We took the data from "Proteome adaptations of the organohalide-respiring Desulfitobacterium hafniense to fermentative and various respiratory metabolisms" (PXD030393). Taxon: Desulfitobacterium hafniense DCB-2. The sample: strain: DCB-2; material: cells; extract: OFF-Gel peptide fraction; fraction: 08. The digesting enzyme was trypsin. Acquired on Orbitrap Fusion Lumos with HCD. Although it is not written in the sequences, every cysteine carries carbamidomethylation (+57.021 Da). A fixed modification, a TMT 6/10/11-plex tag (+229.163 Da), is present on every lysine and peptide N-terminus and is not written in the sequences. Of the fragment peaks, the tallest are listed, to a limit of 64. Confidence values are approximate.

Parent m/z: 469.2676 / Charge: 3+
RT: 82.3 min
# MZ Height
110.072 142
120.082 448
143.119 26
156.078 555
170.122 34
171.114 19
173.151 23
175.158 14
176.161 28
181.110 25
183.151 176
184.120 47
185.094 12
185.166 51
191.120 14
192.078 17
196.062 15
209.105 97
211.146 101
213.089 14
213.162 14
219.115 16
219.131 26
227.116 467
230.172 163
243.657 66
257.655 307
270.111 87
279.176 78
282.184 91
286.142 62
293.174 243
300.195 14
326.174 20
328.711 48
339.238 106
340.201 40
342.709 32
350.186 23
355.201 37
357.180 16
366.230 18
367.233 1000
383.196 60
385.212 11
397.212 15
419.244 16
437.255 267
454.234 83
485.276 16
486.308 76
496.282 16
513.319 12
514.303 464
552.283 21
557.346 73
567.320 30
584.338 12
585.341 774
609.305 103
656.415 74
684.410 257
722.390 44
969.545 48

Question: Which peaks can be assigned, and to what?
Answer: y1 +H = 156.078 | y2 +A = 227.116 | y3 +I = 340.201 | y4 +P = 437.255 | y4(2+) = 219.131 | y5 +D = 552.283 | y6 +G = 609.305 | y7 +I = 722.390 | b1 +H = 367.233 | b1(2+) = 184.120 | b2 +F = 514.303 | b2(2+) = 257.655 | b3 +A = 585.341 | b3(2+) = 293.174 | b4 +V = 684.410 | b4(2+) = 342.709 | b7 +IGD = 969.545 | b7(2+) = 485.276 | y2-H2O = 209.105 | y4-H2O = 419.244 | a1 = 339.238 | a2 = 486.308 | a3 = 557.346 | a4 = 656.415 | internal-AV-CO = 143.119 | internal-AV = 171.114 | internal-PI-CO = 183.151 | internal-DP-CO = 185.094 | internal-VI-CO = 185.166 | internal-FA-CO = 191.120 | internal-PI = 211.146 | internal-DP = 213.089 | internal-VI = 213.162 | internal-FA = 219.115 | internal-GDP = 270.111 | internal-PIA = 282.184 | internal-IGD = 286.142 | internal-DPI = 326.174 | internal-IGDP = 383.196 | internal-VIGD = 385.212 | internal-DPIA = 397.212 | Imm-H = 110.072 | Imm-F = 120.082 | whole tag = 230.172

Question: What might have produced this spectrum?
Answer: HFAVIGDPIAH
Confidence in the match: firm

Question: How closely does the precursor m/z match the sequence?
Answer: The computed m/z is 469.2645; the error is therefore +6.6 ppm.

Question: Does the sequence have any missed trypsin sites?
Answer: No.

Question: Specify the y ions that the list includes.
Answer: y1, y2, y3, y4, y5, y6 and y7.